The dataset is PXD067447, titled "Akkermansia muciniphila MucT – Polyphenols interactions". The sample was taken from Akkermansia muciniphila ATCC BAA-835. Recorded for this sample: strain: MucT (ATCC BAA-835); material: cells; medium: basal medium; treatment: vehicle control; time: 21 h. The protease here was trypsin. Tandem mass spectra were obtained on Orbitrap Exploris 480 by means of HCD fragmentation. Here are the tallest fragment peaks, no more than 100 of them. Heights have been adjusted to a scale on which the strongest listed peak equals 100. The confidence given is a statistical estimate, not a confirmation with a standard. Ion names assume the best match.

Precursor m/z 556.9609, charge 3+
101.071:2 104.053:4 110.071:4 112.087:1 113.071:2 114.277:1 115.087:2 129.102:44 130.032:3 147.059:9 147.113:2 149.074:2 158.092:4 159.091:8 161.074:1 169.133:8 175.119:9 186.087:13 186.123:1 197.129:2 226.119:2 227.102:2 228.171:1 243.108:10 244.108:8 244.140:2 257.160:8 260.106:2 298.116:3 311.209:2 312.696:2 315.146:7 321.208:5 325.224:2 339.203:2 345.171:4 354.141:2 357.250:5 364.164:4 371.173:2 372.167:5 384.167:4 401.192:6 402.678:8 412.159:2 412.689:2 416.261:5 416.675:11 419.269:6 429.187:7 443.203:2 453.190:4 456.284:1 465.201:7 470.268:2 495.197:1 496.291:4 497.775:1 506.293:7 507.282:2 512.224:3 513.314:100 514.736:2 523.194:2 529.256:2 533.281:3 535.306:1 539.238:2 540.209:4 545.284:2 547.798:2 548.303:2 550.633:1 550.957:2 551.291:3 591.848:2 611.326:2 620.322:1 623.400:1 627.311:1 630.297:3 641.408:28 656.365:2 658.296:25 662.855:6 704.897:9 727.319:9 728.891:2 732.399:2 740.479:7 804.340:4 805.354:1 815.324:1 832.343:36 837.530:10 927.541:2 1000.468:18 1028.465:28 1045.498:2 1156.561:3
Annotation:
175.119	y1 +R
416.261	y4 +GAI
513.314	y5 +P
257.160	y5 2+
641.408	y6 +K
321.208	y6 2+
740.479	y7 +V
837.530	y8 +P
419.269	y8 2+
506.293	y9 2+ +C(pam)
662.855	y12 2+ +PSE
345.171	b3 +GMR
529.256	b5 +PS
658.296	b6 +E
832.343	b7 +C(pam)
416.675	b7 2+
465.201	b8 2+ +P
1028.465	b9 +V
514.736	b9 2+
1156.561	b10 +K
627.311	b11 2+ +P
158.092	y1-NH3
496.291	y5-NH3
312.696	y6-NH3 2+
497.775	y9-NH3 2+
732.399	y13-NH3 2+
512.224	b5-NH3
815.324	b7-NH3
161.074	a2
1000.468	a9
550.957	p-H2O 3+
169.133	internal PV-CO
197.129	internal PV
226.119	internal PGA
228.171	internal VK
325.224	internal PVK
339.203	internal PGAI
371.173	internal C(pam)PV
104.053	imm. M
112.087	imm. R-NH3
551.291	p-H2O 3+ isotope
Proposed peptide: GMRPSEC(pam)PVKPGAIR, probability 90%
Mods: propionamide on C7
Monoisotopic mass: 1667.8600 Da
Precursor mass error: +0.5 ppm
Intensity explained: 61%
Backbone bonds with an ion: 9 of 14
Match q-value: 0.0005
Protein match: Aspartyl/glutamyl-tRNA(Asn/Gln) amidotransferase subunit B (gatB, B2UMA7)
Precursor neutral mass: 1667.861 Da
Order taken from the database: G1-R3, P4-S5, G12-I14